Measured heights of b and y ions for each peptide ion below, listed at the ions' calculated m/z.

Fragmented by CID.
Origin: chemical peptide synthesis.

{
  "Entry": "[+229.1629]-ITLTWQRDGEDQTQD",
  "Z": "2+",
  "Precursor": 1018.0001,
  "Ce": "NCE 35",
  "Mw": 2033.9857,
  "peak_mz": [343.25,444.30,557.39,564.84,622.35,650.86,658.43,689.29,715.39,772.90,792.30,836.93,844.51,887.45,907.33,951.48,972.57,1063.43,1128.67,1191.49,1243.70,1300.72,1377.57,1429.76,1478.61,1544.79,1591.70,1672.85,1692.75],
  "h": [400,500,600,200,1300,100,900,100,1500,9999,200,1000,500,1500,100,4199,900,500,400,300,1700,100,700,200,900,600,400,100,1000],
  "annotation": ["b1","b2","b3","b7++","b8++","b9++","b4","y11++","b10++","b11++","y7","b12++","b5","b13++","y8","b14++","b6","y9","b7","y10","b8","b9","y11","b10","y12","b11","y13","b12","y14"]
}

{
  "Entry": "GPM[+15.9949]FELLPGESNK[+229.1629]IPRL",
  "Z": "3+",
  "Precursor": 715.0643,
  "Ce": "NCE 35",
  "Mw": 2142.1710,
  "peak_mz": [302.12,385.26,449.19,485.32,498.34,528.84,578.23,593.36,621.87,670.40,691.31,726.94,783.48,804.40,823.43,848.00,879.97,901.45,921.54,928.49,958.47,995.06,1006.55,1087.51],
  "h": [257,513,257,257,257,769,1026,1282,769,9999,1667,5898,6411,2692,257,4104,1026,1410,5898,128,513,1795,257,257],
  "annotation": ["b3","y3","b4","y6++","y4","y7++","b5","y8++","y9++","y10++","b6","y11++","y12++","b7","b13++","y13++","b14++","b8","y14++","b15++","b9","y15++","b16++","b10"]
}

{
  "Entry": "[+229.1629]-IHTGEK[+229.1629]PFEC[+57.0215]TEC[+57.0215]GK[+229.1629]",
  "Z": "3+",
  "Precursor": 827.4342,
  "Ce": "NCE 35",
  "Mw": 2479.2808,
  "peak_mz": [343.25,361.69,376.28,433.30,480.31,492.23,556.75,562.85,581.36,593.33,611.37,630.28,638.38,678.81,684.91,722.37,749.43,767.42,857.44,879.97,921.96,944.49,950.47,983.45,1000.99,1024.50,1053.01,1069.52,1112.49,1124.68,1221.74,1259.56,1356.61,1368.80,1497.85,1713.87,1899.93],
  "h": [2600,100,1899,1500,1800,200,300,3100,1100,4099,700,600,500,1300,800,2099,9101,3300,2700,700,500,1700,2700,3000,5000,700,800,9999,1200,1100,100,300,3601,200,2099,300,100],
  "annotation": ["b1","y4++","y1","y2","b2","y6++","y7++","b6++","b3","y3","b7++","y8++","b4","y9++","b8++","y4","b9++","b5","y10++","b11++","y11++","b12++","y12++","y6","y13++","b13++","b14++","y14++","y7","b6","b7","y8","y9","b8","b9","y10","y12"]
}

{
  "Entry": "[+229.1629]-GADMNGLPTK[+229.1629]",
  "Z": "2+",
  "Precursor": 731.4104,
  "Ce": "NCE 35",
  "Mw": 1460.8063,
  "peak_mz": [287.19,358.23,376.28,473.26,477.32,574.38,604.30,687.46,718.34,744.48,775.36,858.52,888.44,989.57,1086.55,1104.59],
  "h": [300,500,1400,6201,200,7699,1100,700,1000,9999,600,300,1800,1700,200,300],
  "annotation": ["b1","b2","y1","b3","y2","y3","b4","y4","b5","y5","b6","y6","b7","y7","b9","y8"]
}

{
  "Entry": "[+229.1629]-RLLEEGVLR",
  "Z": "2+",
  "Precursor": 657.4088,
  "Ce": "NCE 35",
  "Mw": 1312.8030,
  "peak_mz": [288.20,371.24,386.27,387.27,435.77,444.29,464.78,499.36,513.81,570.35,573.34,612.44,702.38,741.48,815.46,870.52,927.55,928.55,1026.61,1139.70],
  "h": [600,400,2400,500,1200,9999,800,1500,2900,7699,8100,1300,700,8100,1400,7201,700,6401,2800,7099],
  "annotation": ["y2","b4++","b1","y3","b5++","y4","y8++","b2","b7++","b8++","y5","b3","y6","b4","y7","b5","b6","y8","b7","b8"]
}

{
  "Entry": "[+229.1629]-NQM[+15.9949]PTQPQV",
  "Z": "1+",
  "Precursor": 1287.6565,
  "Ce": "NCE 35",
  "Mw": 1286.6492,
  "peak_mz": [472.27,619.31,669.36,816.39,817.41,944.45,945.47,1042.52,1170.58],
  "h": [500,1800,300,200,500,300,9999,100,1600],
  "annotation": ["b2","b3","y6","y7","b5","y8","b6","b7","b8"]
}

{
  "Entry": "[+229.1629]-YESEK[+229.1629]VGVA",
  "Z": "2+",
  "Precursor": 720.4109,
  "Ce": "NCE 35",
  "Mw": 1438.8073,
  "peak_mz": [393.23,522.28,548.31,597.84,609.31,626.35,675.89,702.47,738.35,831.51,918.55,1047.59,1095.61,1194.68],
  "h": [700,1700,3100,5400,400,5497,9999,1800,1200,400,1700,1100,200,300],
  "annotation": ["b1","b2","b5++","b6++","b3","b7++","b8++","y5","b4","y6","y7","y8","b5","b6"]
}

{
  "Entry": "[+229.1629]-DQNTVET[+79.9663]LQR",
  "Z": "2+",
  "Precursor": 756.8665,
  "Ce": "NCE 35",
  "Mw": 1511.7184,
  "peak_mz": [303.18,345.20,363.66,413.20,416.26,473.26,520.74,584.77,587.30,597.28,688.35,726.32,787.41,825.39,916.46,926.43,1040.48,1097.47,1168.54,1210.56,1338.61],
  "h": [2099,5600,400,900,9999,5000,900,6699,5600,1300,4699,9301,4799,2099,9799,1700,1100,500,700,900,2300],
  "annotation": ["y2","b1","y5++","y6++","y3","b2","y8++","y9++","b3","y4","b4","y5","b5","y6","b6","y7","y8","b7","y9","b8","b9"]
}

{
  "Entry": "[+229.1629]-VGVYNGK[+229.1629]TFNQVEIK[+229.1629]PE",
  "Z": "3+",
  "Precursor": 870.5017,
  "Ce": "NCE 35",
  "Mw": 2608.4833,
  "peak_mz": [301.69,329.24,386.26,485.33,588.86,602.37,639.38,648.39,712.92,715.46,717.40,762.43,769.94,819.46,833.97,844.50,883.50,924.54,943.57,948.03,981.56,1004.57,1063.09,1071.62,1112.62,1141.13,1183.20,1185.67,1332.74,1433.78],
  "h": [1034,1379,2068,1379,1723,1723,2759,1034,2068,2413,345,1379,5517,690,3792,3104,3447,1379,2068,9999,1723,4482,3104,690,345,5862,1034,1034,345,345],
  "annotation": ["y3++","b1","b2","b3","b7++","y3","b8++","b4","b9++","y4","y10++","b5","b10++","b6","b11++","y5","b12++","y12++","y6","b13++","y13++","b14++","y14++","y7","y15++","y16++","b15++","y8","y9","y10"]
}

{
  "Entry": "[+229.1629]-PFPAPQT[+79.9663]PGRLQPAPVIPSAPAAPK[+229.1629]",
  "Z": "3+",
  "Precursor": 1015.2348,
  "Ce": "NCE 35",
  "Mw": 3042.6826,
  "peak_mz": [376.28,473.33,474.29,544.37,642.38,679.84,712.46,783.49,786.97,800.42,843.51,867.49,870.52,884.46,921.56,932.99,950.07,967.58,982.52,998.60,1039.06,1080.66,1131.11,1153.14,1166.62,1201.66,1202.58,1237.18,1276.78,1285.71,1334.71,1358.68,1444.87],
  "h": [300,600,400,200,300,100,500,200,200,600,200,200,100,400,600,200,1899,1100,9999,1100,600,200,100,300,200,300,100,500,200,300,100,200,400],
  "annotation": ["y1","y2","b2","y3","b4","b10++","y5","y6","y14++","b12++","y15++","b6","y7","b14++","y16++","b15++","y17++","y8","b16++","y18++","b17++","y9","b19++","y20++","b20++","y21++","b9","y22++","y11","y23++","b24++","b10","y13"]
}

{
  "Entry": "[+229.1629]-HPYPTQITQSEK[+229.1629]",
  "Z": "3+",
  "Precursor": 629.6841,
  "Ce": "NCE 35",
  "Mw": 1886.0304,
  "peak_mz": [314.18,360.71,362.70,367.23,376.28,411.23,413.23,464.28,477.26,505.32,531.80,533.80,582.33,584.32,592.35,648.35,691.87,712.39,720.41,756.39,760.91,821.46,825.45,934.54,953.50,1062.60,1066.59,1167.64],
  "h": [200,400,200,2900,3798,800,600,500,6298,4599,300,6298,100,2800,9999,5097,5000,300,4199,3999,1400,6000,700,1000,1000,200,1500,400],
  "annotation": ["b3++","y4++","b4++","b1","y1","y5++","b5++","b2","b6++","y2","y7++","b7++","y8++","b8++","y3","b9++","b10++","y10++","y4","b11++","y11++","y5","b5","y6","b6","y7","b7","b8"]
}

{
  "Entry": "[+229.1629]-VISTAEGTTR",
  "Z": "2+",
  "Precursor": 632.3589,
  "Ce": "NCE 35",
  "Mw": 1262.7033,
  "peak_mz": [276.17,329.24,377.21,434.24,442.32,529.35,563.28,701.44,735.36,822.40,830.48,887.50,935.48,988.55,1089.60],
  "h": [300,7099,200,9501,3701,1899,700,3100,1500,5698,8900,1800,9999,1800,1100],
  "annotation": ["y2","b1","y3","y4","b2","b3","y5","b5","y7","y8","b6","b7","y9","b8","b9"]
}

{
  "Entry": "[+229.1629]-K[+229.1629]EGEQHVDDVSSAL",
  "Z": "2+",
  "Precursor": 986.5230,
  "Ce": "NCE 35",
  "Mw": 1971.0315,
  "peak_mz": [587.43,633.86,691.38,716.47,748.89,773.49,798.43,841.94,885.46,902.53,920.98,942.45,1030.59,1167.65,1256.58,1266.72,1381.75],
  "h": [300,1200,4799,500,9999,100,3000,1200,1000,900,2199,400,800,300,200,400,200],
  "annotation": ["b1","b7++","b8++","b2","b9++","b3","b10++","b11++","b12++","b4","b13++","y9","b5","b6","y12","b7","b8"]
}

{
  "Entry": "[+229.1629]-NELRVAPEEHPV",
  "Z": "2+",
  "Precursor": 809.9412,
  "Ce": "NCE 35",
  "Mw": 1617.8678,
  "peak_mz": [344.21,473.26,481.24,569.82,634.35,702.88,707.34,742.44,751.40,778.37,841.51,912.55,1138.64,1146.63,1267.68,1404.74],
  "h": [100,400,200,700,2600,9999,600,300,1000,700,200,900,800,500,1300,1200],
  "annotation": ["b1","b2","y4","b8++","b9++","b10++","y6","b4","b11++","y7","b5","b6","b8","y10","b9","b10"]
}